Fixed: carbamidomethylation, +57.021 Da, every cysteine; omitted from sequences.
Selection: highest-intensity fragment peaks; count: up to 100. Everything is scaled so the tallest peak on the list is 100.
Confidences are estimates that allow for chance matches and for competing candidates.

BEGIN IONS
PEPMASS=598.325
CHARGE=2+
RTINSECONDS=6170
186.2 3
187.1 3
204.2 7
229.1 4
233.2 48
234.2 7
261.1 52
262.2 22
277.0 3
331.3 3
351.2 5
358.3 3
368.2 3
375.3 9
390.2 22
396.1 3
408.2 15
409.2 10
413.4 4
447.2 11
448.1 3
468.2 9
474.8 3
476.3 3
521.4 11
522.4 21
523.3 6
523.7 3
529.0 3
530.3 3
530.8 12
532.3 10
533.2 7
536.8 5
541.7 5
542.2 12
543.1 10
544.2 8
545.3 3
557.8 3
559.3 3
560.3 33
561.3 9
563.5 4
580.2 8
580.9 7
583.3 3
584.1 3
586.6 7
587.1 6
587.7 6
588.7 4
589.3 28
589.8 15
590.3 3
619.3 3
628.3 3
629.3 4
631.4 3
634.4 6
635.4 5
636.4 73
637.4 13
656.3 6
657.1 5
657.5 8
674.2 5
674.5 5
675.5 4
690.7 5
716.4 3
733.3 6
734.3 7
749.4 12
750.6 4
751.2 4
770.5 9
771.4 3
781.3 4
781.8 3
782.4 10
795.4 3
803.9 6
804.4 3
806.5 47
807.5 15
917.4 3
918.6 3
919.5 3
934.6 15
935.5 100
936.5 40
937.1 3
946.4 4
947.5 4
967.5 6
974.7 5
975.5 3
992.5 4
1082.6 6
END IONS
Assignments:
- a_2, 233.2
- b_2, 261.1
- y_2, 262.2
- y_3, 375.3
- b_3, 390.2
- b_4, 447.2
- b_4 isotope, 448.1
- y_8++, 468.2
- y_4, 522.4
- y_4 isotope, 523.3
- a_5, 532.3
- b_5-H2O or y_9++, 542.2
- b_5, 560.3
- b_5 isotope, 561.3
- p-H2O++, 589.3
- y_5, 636.4
- y_5 isotope, 637.4
- b_6-H2O, 656.3
- y_6, 749.4
- y_6 isotope, 750.6
- b_7-NH3, 804.4
- y_7, 806.5
- y_7 isotope, 807.5
- b_8, 934.6
- y_8, 935.5
- y_8 isotope, 936.5
- y_9, 1082.6
First choice: IFEGINFLSR
Reliability: almost certain, 99%
Molecular formula: C56H86N14O15; Calculated mass: 1194.6397 Da; Bond coverage: 8 of 9; Protein match: Apolipoprotein D (AB1Y20_021780, A0AB34JKR0); Species: Prymnesium parvum; Measured neutral mass: 1194.635 Da

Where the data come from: This one is from Prymnesium parvum. Digested with trypsin. Recorded with CID fragmentation (instrument: Orbitrap Fusion). Fragments were measured at unit resolution, so match them within 0.5 m/z.